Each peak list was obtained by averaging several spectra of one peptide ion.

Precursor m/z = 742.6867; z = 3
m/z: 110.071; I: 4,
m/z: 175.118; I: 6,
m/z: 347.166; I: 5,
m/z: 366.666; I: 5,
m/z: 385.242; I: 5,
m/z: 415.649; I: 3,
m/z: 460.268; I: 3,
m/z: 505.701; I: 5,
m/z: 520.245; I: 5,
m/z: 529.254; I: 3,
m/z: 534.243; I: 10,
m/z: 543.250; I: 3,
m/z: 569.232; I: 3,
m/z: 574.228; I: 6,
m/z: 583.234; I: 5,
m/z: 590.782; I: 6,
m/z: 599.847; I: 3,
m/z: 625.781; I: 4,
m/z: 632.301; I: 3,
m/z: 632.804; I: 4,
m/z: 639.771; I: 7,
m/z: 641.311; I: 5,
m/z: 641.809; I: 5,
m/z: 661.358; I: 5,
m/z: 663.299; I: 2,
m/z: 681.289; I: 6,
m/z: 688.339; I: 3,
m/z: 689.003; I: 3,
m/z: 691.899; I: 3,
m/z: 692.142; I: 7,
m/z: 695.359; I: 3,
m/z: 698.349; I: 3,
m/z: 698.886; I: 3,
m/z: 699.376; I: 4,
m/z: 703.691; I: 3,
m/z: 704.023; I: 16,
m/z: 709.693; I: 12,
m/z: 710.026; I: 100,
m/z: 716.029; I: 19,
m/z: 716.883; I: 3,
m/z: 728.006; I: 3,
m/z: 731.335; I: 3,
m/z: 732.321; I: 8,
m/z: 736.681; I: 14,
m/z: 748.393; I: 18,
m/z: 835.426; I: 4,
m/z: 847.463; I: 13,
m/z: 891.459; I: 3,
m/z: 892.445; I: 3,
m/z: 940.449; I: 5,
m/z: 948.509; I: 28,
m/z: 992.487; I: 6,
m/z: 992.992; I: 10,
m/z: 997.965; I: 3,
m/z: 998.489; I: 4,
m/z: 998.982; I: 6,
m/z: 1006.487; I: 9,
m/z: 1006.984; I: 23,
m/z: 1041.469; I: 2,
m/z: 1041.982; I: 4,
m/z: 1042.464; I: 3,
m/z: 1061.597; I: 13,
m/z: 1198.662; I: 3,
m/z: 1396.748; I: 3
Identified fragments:
  110.071 immonium H
  175.118 y1
  347.166 b2
  366.666 b5-H3PO4++
  415.649 b5++
  505.701 b7-H2O++
  534.243 b8-H3PO4++
  574.228 b8-H2O++
  583.234 b8++
  590.782 b9-H3PO4++
  599.847 y11++
  639.771 b9++
  641.311 b10-H3PO4++
  641.809 b10-H3PO4++ isotope
  661.358 y6
  663.299 b4
  681.289 b10-H2O++
  698.886 y13++
  699.376 y13++ isotope
  710.026 p-H3PO4+++
  731.335 b11-NH3++
  732.321 b5-H3PO4
  736.681 p-H2O+++
  748.393 y7
  847.463 y8
  891.459 y16-H3PO4++
  940.449 y16++
  948.509 y9
  997.965 y17++
  1061.597 y10
  1198.662 y11
  1396.748 y13
Interpretation: (itraq4)-SDC(cam)RS(ph)PTHLTVSSTNALR
Assignment confidence: 99%
Modifications: an iTRAQ 4-plex tag on the N-terminus, carbamidomethylation on C3 and phosphorylation on S5
Calculated monoisotopic mass: 2225.0382 Da
Backbone bonds with an ion: 11 of 17
Source protein: Probable JmjC domain-containing histone demethylation protein 2C (Jmjd1c, Q69ZK6)
Position in protein: 992-1009
Organism: Mus musculus

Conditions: Sample origin: Mus musculus. Note that fragmentation was by HCD.